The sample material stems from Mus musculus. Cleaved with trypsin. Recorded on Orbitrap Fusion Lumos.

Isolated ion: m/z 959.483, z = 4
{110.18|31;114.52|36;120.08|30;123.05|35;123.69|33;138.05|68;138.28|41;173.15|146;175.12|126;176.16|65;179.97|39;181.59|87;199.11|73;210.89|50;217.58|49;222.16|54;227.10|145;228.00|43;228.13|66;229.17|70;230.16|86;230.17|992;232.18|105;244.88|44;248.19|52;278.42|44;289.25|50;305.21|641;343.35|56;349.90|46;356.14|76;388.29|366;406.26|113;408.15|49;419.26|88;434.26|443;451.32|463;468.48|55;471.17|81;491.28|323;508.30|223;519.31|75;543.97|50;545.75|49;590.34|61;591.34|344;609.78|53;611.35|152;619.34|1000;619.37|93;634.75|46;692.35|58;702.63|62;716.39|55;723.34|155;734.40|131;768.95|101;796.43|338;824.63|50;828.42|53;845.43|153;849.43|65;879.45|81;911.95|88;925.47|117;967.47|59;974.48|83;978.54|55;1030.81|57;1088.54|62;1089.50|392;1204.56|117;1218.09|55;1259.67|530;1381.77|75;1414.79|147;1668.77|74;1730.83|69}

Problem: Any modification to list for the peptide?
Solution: Yes: a TMTpro tag on the N-terminus, a TMTpro tag on K9, a TMTpro tag on K18, carbamidomethylation on C22 and a TMTpro tag on K23.

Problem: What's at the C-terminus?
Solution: K (lysine).

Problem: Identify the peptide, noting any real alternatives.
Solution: (tmtpro)-EGQPEEDGK(tmtpro)EDQPEEDGK(tmtpro)EGQC(cam)K(tmtpro) - 99%

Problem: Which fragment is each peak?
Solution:
305.21,tag ion
356.14,PEE internal
406.26,a1
434.26,b1
451.32,y1
471.17,PEED internal
491.28,b2
591.34,a3
611.35,y2
619.34,b3
619.37,GK(tmtpro)E internal
716.39,b4
734.40,EDGK(tmtpro) internal
796.43,y4
845.43,b5
911.95,b11^2
925.47,y5
967.47,b12-NH3^2
974.48,b6
1089.50,b7
1414.79,y7

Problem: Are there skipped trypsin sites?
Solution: Yes, 2: after K9 and K18.

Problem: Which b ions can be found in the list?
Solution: b1, b2, b3, b4, b5, b6, b7 and b11.